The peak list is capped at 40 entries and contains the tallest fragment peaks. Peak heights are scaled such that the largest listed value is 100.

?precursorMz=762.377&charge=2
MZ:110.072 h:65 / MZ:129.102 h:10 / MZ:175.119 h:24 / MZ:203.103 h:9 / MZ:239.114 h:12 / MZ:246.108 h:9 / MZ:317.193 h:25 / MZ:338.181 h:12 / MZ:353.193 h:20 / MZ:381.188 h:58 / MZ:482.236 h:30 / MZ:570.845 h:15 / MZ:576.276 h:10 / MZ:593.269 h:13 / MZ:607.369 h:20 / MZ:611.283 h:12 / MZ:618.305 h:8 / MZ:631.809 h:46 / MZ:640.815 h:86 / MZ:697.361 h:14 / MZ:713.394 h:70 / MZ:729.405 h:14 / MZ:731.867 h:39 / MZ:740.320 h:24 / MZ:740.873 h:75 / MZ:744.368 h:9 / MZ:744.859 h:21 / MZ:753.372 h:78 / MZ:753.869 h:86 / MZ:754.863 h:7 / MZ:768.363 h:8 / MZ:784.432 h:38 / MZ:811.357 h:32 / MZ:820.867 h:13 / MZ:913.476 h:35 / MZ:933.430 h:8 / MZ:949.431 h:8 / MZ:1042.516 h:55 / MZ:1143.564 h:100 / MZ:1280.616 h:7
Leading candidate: (+43.01)-SLHTEEAPALDAAR
P(correct): 0.99
Chemical formula: C63H102N20O24
Monoisotopic mass: 1522.7376 Da
Intensity explained: 76%
Bonds covered: 9 of 13
Residues whose order the peaks leave open: P8-D11
Peak assignments: 1143.564 is y(11); 753.869 is parent-NH3++; 640.815 is y(12)++; 753.372 is parent-H2O++; 713.394 is y(7); 110.072 is imm H; 381.188 is b(3); 1042.516 is y(10); 631.809 is y(12)-H2O++; 784.432 is y(8); 913.476 is y(9); 811.357 is b(7); 482.236 is b(4); 317.193 is y(3); 175.119 is y(1); 740.320 is b(6); 353.193 is a(3); 697.361 is y(13)++; 593.269 is b(5)-H2O; 239.114 is HT internal; 611.283 is b(5); 1280.616 is y(12)

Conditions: The sample under study is from Homo sapiens. Recorded for this sample: strain: U2OS; treatment: untreated; time: 0 h; extract: His10-SUMO-2 conjugate purification (denaturing). Digest: trypsin. Fragmented using HCD.